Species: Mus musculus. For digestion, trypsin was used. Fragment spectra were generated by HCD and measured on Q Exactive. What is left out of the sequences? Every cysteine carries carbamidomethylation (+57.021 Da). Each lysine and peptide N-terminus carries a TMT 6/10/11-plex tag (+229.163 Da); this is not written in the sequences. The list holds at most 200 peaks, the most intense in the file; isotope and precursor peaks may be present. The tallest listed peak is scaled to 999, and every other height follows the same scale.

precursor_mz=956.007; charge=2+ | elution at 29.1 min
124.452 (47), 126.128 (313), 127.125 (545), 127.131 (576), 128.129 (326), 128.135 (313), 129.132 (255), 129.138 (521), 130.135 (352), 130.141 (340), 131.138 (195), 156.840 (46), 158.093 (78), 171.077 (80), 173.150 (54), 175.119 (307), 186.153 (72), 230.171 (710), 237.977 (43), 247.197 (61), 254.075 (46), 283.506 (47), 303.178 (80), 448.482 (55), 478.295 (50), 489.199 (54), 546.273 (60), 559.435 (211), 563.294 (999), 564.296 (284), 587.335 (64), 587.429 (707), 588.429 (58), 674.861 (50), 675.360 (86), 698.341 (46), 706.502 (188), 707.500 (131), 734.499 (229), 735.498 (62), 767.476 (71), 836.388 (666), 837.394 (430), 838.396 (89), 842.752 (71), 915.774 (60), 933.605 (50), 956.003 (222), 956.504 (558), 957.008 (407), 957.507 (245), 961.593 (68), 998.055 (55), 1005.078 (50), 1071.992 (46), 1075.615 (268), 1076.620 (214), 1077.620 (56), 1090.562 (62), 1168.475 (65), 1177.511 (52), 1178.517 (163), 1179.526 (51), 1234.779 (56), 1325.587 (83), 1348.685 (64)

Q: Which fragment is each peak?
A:
175.119 → y1 +R
303.178 → y3 +GA
563.294 → y5 +PY
836.388 → y8 +GSE
1177.511 → y11 +PED
587.429 → b1 +K
734.499 → b2 +F
1075.615 → b5 +PED
674.861 → b8²⁺ +GSE
158.093 → y1-NH3
546.273 → y5-NH3
559.435 → a1
706.502 → a2
956.003 → p²⁺
489.199 → internal FPED
230.171 → intact tag
126.128 → tag reporter
127.125 → tag reporter
127.131 → tag reporter
128.129 → tag reporter
128.135 → tag reporter
129.132 → tag reporter
129.138 → tag reporter
130.135 → tag reporter
130.141 → tag reporter
131.138 → tag reporter
564.296 → y5 13C
588.429 → b1 13C
707.500 → a2 13C
735.498 → b2 13C
837.394 → y8 13C
838.396 → y8 13C2
1076.620 → b5 13C
1077.620 → b5 13C2

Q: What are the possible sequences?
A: KFPEDGSEPYGAR
Match confidence: 99%